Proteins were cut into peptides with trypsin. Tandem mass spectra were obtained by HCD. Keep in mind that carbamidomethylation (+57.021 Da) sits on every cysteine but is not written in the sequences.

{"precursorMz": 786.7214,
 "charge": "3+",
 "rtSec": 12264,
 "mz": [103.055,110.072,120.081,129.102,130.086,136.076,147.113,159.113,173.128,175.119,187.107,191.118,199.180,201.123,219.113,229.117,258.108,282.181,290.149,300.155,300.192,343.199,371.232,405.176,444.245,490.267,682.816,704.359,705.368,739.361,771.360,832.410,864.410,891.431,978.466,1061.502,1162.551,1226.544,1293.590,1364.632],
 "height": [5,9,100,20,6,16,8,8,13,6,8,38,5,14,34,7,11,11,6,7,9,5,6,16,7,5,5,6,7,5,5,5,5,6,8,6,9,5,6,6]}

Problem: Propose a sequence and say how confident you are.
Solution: FAADIISVLAMTM[+15.9949]SGERECLK
How sure: 85%
Other candidates: FAADIISVLAM[+15.9949]TMSGERECLK (10%)

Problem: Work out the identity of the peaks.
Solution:
147.113: y_1
705.368: y_5
891.431: y_7
978.466: y_8
1226.544: y_10
771.360: y_13²⁺
864.410: y_15²⁺
219.113: b_2
290.149: b_3
405.176: b_4
129.102: y_1-H2O
130.086: y_1-NH3
1061.502: y_9-CH4SO
1162.551: y_10-CH4SO
1293.590: y_11-CH4SO
1364.632: y_12-CH4SO
739.361: y_13-CH4SO²⁺
832.410: y_15-CH4SO²⁺
191.118: a_2
159.113: int SV-CO
173.128: int IS-CO
187.107: int SV
201.123: int IS
229.117: int DI
258.108: int AAD
282.181: int ISV-H2O
300.155: int ADI
300.192: int ISV
120.081: imm(F)

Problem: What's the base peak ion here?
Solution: m/z 120.081: imm(F), the immonium ion of phenylalanine.

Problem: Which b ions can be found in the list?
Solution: b2, b3 and b4.

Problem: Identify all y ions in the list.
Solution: y1, y5, y7, y8, y10, y13 and y15.